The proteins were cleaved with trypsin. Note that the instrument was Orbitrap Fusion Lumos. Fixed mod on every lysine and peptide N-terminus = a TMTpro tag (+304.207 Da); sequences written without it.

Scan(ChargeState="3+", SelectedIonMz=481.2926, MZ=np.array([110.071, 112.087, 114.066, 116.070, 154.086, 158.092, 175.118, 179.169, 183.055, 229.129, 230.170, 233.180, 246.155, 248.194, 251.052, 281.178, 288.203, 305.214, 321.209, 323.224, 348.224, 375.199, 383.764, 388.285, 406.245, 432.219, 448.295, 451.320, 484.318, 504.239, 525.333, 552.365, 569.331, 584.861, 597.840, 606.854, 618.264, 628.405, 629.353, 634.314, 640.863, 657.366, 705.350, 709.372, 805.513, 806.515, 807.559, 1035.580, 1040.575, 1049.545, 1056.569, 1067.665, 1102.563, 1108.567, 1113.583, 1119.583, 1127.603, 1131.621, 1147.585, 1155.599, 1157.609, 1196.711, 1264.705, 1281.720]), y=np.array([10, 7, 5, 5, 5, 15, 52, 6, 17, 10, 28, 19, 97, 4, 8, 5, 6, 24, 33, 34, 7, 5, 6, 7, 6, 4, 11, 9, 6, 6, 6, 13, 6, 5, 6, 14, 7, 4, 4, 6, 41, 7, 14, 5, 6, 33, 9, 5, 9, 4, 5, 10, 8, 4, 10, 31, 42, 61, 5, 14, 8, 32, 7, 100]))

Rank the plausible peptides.
KASATEAR
Estimated confidence: 0.99

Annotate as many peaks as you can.
- 112.087: immonium R-NH3
- 158.092: y1-NH3
- 175.118: y1
- 229.129: y2-NH3
- 246.155: y2
- 305.214: tag ion
- 375.199: y3
- 448.295: b3^2
- 525.333: b5-H2O^2
- 634.314: y6
- 705.350: y7
- 1067.665: b5
- 1196.711: b6

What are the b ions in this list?
b3, b5 and b6.

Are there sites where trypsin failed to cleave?
1: after K1.

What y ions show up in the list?
y1, y2, y3, y6 and y7.

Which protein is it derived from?
Huntingtin-interacting protein 1-related protein (Hip1r, Q9JKY5), residues 439 to 446.